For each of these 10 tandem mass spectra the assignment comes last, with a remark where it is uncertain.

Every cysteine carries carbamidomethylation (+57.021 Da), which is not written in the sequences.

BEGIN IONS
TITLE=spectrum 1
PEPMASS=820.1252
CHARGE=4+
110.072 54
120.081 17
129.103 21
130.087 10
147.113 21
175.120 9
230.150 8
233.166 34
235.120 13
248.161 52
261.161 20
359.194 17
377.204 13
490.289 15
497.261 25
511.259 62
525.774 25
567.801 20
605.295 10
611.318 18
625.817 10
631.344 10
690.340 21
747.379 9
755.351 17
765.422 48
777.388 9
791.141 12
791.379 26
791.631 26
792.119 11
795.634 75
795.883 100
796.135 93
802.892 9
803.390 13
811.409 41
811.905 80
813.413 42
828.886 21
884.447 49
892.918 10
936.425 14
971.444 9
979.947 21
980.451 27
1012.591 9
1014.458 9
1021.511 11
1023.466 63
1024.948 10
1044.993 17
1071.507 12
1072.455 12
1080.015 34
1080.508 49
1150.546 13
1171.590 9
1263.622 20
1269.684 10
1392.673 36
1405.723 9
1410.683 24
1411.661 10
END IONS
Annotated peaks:
y1 +R	175.120
y11 2+	605.295
y20 2+	1072.455
b7	813.413
b8 +A	884.447
b9 +H	1021.511
b9 2+	511.259
b10 2+ +L	567.801
b11 2+ +S	611.318
y15-H3PO4 2+	755.351
y16-H3PO4 2+	828.886
y17-H3PO4 2+	892.918
y18-H3PO4 2+	936.425
y19-H3PO4 2+	979.947
y20-H3PO4 2+	1023.466
y21-H3PO4 2+	1080.015
precursor-H3PO4 4+	795.634
Imm-H	110.072
Imm-F	120.081
precursor-H3PO4 4+ isotope	795.883
precursor-H3PO4 4+ 2nd isotope	796.135
y19-H3PO4 2+ isotope	980.451
y21-H3PO4 2+ isotope	1080.508
Top hit: RLLEGEDAHLSSSQFSS[+79.9663]GSQSSRDVTSSSR [0.20] or RLLEGEDAHLSSSQFS[+79.9663]SGSQSSRDVTSSSR [0.20] or RLLEGEDAHLSSSQFSSGS[+79.9663]QSSRDVTSSSR [0.15] or RLLEGEDAHLSSSQFSSGSQSSRDVTS[+79.9663]SSR [0.10]

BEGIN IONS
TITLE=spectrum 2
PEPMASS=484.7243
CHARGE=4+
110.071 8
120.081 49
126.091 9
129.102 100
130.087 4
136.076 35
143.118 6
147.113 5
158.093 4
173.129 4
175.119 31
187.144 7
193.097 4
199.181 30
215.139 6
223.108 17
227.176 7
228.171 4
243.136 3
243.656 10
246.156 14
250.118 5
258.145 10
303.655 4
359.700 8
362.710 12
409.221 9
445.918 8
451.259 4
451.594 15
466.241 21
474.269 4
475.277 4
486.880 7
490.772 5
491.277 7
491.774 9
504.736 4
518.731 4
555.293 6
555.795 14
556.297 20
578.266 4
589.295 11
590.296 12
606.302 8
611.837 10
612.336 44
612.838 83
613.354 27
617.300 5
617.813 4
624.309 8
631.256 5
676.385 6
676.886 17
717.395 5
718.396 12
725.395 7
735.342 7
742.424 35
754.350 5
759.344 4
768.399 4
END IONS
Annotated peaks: no assignments
Top hit: no peptide assigned

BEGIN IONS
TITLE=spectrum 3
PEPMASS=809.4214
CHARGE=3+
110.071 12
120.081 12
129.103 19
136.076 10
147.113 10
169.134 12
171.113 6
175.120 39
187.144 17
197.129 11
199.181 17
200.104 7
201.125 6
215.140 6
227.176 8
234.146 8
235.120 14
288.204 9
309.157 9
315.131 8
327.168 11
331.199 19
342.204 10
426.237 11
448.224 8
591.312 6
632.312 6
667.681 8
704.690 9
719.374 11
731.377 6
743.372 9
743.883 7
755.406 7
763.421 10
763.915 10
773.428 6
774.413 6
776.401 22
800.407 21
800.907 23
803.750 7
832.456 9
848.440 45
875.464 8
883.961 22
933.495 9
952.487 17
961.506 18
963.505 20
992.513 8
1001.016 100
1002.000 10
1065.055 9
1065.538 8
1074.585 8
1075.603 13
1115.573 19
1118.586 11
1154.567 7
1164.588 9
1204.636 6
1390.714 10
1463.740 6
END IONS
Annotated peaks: no assignments
Top hit: unidentified

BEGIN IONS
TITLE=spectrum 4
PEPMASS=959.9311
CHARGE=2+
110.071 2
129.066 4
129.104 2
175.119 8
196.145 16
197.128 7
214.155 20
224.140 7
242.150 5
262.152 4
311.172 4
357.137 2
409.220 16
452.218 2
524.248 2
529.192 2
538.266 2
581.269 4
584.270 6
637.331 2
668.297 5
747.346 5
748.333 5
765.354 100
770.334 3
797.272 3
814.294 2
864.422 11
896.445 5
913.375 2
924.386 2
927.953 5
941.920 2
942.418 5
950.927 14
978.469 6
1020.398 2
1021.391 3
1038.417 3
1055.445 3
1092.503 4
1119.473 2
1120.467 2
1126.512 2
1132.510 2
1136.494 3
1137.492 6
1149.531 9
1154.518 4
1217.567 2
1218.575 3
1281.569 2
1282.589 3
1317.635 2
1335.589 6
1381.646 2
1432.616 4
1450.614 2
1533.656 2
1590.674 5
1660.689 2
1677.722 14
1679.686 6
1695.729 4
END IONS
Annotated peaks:
y1 +R	175.119
y2 +S	262.152
y3 +F	409.220
y4 +D	524.248
y5 +G	581.269
y6 +S	668.297
y7 +P	765.354
y8 +V	864.422
y9 +N	978.469
y10 +N	1092.503
y11 +G	1149.531
y13 +GE	1335.589
y14 +D	1450.614
y15 +T[-18.0106]	1533.656
y16 +G	1590.674
y17 +S	1677.722
b2 +QI	242.150
b6	584.270
b8 +GE	770.334
b11 +GNN	1055.445
b12 +V	1154.518
y7-H2O	747.346
y7-NH3	748.333
y11-NH3	1132.510
y14-H2O	1432.616
y17-NH3	1660.689
b2-H2O	224.140
b3-H2O	311.172
b5-NH3	452.218
b11-NH3	1038.417
b12-H2O	1136.494
b12-NH3	1137.492
a2	214.155
a12	1126.512
precursor-H2O 2+	950.927
internal VP	197.128
Top hit: QISGT[-18.0106]DGEGNNVPSGDFSR [0.85]
Molecular formula: C78H119N25O32
Precursor error: +1.2 ppm
Taxon: Homo sapiens

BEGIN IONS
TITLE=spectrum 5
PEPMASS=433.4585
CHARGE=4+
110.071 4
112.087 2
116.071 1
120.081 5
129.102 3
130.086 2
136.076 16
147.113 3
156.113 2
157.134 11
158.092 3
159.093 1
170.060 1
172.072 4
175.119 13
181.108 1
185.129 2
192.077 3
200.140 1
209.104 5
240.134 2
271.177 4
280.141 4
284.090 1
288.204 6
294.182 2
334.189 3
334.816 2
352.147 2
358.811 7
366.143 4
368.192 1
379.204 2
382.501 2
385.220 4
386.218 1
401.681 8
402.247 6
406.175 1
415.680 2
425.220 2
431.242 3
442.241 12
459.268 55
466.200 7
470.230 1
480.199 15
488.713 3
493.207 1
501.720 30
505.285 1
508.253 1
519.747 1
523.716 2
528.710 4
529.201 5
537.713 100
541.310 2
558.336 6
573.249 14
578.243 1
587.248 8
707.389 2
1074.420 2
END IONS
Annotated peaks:
y1 +R	175.119
y2 +L	288.204
y3 +N	402.247
y4 +G	459.268
y5 +V	558.336
b2 +AH	209.104
b3 +A	280.141
b7 2+	366.143
b8 2+ +V	415.680
b9 2+ +E	480.199
b10 +D	1074.420
b10 2+	537.713
b11 2+ +V	587.248
y1-NH3	158.092
y2-NH3	271.177
y3-NH3	385.220
y4-NH3	442.241
y5-NH3	541.310
b10-H2O 2+	528.710
b10-NH3 2+	529.201
b11-H2O 2+	578.243
a2	181.108
internal GN	172.072
Imm-H	110.071
Imm-R-NH3	112.087
Top hit: AHAVEGQVEDVVGNLR, carrying a calcium ion in place of two protons (+37.947 Da) at an undetermined site [0.90]
Taxon: Homo sapiens

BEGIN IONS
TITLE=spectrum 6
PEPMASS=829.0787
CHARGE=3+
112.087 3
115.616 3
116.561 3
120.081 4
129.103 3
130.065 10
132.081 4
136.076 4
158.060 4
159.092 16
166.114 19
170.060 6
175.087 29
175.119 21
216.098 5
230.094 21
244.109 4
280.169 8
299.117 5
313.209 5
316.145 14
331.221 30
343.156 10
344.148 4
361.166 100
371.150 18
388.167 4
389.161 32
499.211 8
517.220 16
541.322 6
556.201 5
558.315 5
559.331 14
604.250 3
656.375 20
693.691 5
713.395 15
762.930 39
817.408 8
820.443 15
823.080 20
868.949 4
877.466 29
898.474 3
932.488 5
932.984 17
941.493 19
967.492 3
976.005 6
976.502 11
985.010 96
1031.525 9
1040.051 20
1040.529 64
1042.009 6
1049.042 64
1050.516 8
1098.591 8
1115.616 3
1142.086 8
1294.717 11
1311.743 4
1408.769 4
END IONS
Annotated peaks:
y1 +R	175.119
y2 +R	331.221
y2 2+	166.114
y4 +LD	559.331
y4 2+	280.169
y9	1115.616
y9 2+	558.315
y11 +PV	1311.743
y11 2+	656.375
y12 2+ +N	713.395
y13 2+ +V	762.930
y14 2+ +D	820.443
y15 2+ +N	877.466
y16 2+ +Q	941.493
y17 2+ +S	985.010
y18 2+ +Q	1049.042
b2 +WW[+15.9949]	389.161
b3 +Q	517.220
b4 +S	604.250
y2-H2O	313.209
y4-H2O	541.322
y7-NH3	898.474
y9-NH3	1098.591
y11-NH3	1294.717
y12-NH3	1408.769
y15-NH3 2+	868.949
y16-H2O 2+	932.488
y16-NH3 2+	932.984
y17-H2O 2+	976.005
y17-NH3 2+	976.502
y18-NH3 2+	1040.529
b2-H2O	371.150
b3-H2O	499.211
a2	361.166
precursor-H2O 3+	823.080
internal QS	216.098
internal DLD	344.148
Imm-R-NH3	112.087
Imm-W	159.092
Top hit: WW[+15.9949]QSQNDVNPVSLQLDLDRR [0.45] or W[+15.9949]WQSQNDVNPVSLQLDLDRR [0.30]

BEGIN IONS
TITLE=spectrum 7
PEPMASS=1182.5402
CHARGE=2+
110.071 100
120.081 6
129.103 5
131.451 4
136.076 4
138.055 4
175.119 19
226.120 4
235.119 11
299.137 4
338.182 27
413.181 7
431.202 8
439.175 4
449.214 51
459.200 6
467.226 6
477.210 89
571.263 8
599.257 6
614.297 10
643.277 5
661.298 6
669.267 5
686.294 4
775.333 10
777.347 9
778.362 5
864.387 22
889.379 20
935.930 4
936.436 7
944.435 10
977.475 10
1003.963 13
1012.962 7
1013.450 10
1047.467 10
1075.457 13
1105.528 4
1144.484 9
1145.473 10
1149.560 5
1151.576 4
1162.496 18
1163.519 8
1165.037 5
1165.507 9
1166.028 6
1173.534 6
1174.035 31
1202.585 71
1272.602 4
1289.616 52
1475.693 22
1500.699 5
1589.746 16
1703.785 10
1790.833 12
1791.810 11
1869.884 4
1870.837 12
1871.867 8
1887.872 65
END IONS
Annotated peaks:
y1 +R	175.119
y2 +Y	338.182
y3 +E	467.226
y4 +F	614.297
y5 +Y	777.347
y6 +S	864.387
y7 +L	977.475
y8 +Q	1105.528
y9 +P	1202.585
y10 +S	1289.616
y11 +W	1475.693
y12 +N	1589.746
y13 +N	1703.785
y14 +S	1790.833
y15 +P	1887.872
y15 2+	944.435
y16 2+ +H	1012.962
b4	477.210
b6 +PS	661.298
b7 +N	775.333
b8 +N	889.379
b9 +W	1075.457
b10 +S	1162.496
b13 +PQL	1500.699
y3-H2O	449.214
y10-NH3	1272.602
y15-NH3	1870.837
y15-NH3 2+	935.930
y16-H2O 2+	1003.963
b4-H2O	459.200
b6-H2O	643.277
b10-H2O	1144.484
b10-NH3	1145.473
a9	1047.467
precursor-H2O 2+	1173.534
precursor-NH3 2+	1174.035
internal PQ	226.120
internal HP	235.119
internal PSN	299.137
internal PSNN	413.181
internal PSNNW	599.257
internal PSNNWS	686.294
Imm-H	110.071
Imm-F	120.081
Imm-Y	136.076
y15-NH3 2+ isotope	936.436
Top hit: LN[-17.0265]EHPSNNWSPQLSYFEYR [0.70]

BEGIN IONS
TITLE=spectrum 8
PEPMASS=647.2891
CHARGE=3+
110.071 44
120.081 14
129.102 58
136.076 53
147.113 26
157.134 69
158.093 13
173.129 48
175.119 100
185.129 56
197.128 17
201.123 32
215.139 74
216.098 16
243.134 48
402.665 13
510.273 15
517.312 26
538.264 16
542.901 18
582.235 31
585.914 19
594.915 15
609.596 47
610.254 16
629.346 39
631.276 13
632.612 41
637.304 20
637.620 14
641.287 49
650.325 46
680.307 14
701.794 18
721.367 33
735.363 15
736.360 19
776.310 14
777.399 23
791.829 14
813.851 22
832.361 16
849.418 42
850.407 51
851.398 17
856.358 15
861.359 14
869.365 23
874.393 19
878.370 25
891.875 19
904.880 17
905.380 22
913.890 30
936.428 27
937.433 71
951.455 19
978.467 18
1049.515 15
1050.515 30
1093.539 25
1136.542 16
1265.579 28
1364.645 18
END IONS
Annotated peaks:
y1 +R	175.119
y4 +QLT	517.312
y6 +ME	777.399
y8 +SN	978.467
y9 +A	1049.515
y10 +S	1136.542
y14 2+	813.851
y14 3+	542.901
y15 2+ +E	878.370
y15 3+	585.914
y16 2+ +A	913.890
y16 3+	609.596
b2 +LA	185.129
b5 +ESH	538.264
b7 2+ +VE[+37.9469]	402.665
b11 2+	582.235
b14 2+ +MEQ	776.310
y1-NH3	158.093
y15-H2O 2+	869.365
y16-H2O 2+	904.880
y16-NH3 2+	905.380
a2	157.134
a5	510.273
precursor-H2O 3+	641.287
Imm-H	110.071
Top hit: LAESHVESASNMEQLTR + a calcium ion in place of two protons (+37.947 Da) (site open) [0.90]
Taxon: Homo sapiens

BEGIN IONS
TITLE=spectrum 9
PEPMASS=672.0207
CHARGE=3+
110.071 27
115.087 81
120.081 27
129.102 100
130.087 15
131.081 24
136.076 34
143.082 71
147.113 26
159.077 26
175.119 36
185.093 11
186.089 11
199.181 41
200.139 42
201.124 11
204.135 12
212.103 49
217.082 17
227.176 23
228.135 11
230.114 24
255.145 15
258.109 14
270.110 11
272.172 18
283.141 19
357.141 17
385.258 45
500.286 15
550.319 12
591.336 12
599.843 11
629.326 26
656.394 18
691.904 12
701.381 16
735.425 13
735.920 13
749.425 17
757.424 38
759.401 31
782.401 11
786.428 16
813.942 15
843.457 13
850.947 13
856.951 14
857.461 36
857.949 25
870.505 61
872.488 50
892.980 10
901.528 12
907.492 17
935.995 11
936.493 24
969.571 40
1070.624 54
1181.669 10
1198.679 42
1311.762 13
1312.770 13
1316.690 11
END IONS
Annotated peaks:
y1 +R	175.119
y2 +P	272.172
y3 +L	385.258
y4 +D	500.286
y5 +E	629.326
y6 +K	757.424
y7 +I	870.505
y8 +V	969.571
y9 +T	1070.624
y10 +Q	1198.679
y10 2+	599.843
y11 +L	1311.762
y11 2+	656.394
y12 2+ +A	691.904
y13 2+ +S[+27.9949]	749.425
y14 2+ +E	813.942
y15 2+ +S	857.461
y16 2+ +A	892.980
y17 2+ +S	936.493
b2 +AA	143.082
b3 +S	230.114
y2-NH3	255.145
y10-NH3	1181.669
y10-NH3 2+	591.336
b3-H2O	212.103
b4-H2O	283.141
a2	115.087
internal AS-CO	131.081
internal AS	159.077
internal TV	201.124
internal SE	217.082
y11 isotope	1312.770
Top hit: AASASES[+27.9949]ALQTVIKEDLPR [0.75] or AASAS[+27.9949]ESALQTVIKEDLPR [0.10]
Taxon: Homo sapiens

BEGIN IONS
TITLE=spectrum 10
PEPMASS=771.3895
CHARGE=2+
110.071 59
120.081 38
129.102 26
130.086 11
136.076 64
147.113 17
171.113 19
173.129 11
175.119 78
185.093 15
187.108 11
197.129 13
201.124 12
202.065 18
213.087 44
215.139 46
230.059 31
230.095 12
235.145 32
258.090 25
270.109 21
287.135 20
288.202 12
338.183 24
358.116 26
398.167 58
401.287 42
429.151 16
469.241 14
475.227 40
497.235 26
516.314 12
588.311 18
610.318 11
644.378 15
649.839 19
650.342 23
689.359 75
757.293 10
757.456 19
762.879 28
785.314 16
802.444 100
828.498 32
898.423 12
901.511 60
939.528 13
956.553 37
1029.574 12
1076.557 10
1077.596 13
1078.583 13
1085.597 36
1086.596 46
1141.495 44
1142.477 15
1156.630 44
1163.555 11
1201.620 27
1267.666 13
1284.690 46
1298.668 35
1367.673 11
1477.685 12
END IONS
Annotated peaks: no assignments
Top hit: none found

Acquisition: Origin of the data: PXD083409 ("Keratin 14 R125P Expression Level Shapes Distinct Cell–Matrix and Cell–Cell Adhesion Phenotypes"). The sample was sourced from Homo sapiens. Cleavage enzyme: trypsin. The mass spectrometer was Q Exactive HF.